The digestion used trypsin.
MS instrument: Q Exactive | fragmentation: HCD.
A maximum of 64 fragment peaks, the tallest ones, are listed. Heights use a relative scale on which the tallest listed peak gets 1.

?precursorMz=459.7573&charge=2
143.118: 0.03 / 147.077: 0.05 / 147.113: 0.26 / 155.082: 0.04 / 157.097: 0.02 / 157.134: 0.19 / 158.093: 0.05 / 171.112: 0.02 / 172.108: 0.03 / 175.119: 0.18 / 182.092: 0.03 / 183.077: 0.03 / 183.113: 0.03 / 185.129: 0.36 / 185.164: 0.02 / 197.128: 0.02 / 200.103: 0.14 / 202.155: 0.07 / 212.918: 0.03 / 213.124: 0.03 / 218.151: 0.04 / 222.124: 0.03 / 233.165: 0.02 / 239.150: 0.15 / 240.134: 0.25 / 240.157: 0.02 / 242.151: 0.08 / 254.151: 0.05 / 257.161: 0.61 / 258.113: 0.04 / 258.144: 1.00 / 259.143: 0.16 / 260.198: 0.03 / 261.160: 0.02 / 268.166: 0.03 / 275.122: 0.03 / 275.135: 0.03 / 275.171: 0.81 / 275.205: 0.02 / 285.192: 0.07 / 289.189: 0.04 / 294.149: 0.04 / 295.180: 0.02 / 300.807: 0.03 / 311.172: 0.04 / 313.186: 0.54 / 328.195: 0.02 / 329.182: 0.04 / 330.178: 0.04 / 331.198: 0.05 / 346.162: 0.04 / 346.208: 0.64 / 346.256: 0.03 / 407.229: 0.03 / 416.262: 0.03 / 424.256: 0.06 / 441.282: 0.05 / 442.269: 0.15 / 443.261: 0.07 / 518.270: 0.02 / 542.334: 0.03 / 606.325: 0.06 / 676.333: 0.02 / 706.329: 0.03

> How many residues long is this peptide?
A total of 8 residues.

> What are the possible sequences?
- QAIAQLM[Oxidation]K [0.95]

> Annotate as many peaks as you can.
- y1, 147.113
- y2, 294.149
- y3, 407.229
- y5, 606.325
- b2, 200.103
- b3, 313.186
- y4-NH3, 518.270
- b2-H2O, 182.092
- b2-NH3, 183.077
- b3-H2O, 295.180
- a2, 172.108
- a3, 285.192

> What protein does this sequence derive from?
Bile acid-CoA:amino acid N-acyltransferase (Baat, Q63276), residues 339 to 346.

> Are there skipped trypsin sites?
None.

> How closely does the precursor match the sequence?
Theory gives m/z 459.7575; the error is then -0.4 ppm.

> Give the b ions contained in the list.
b2 and b3.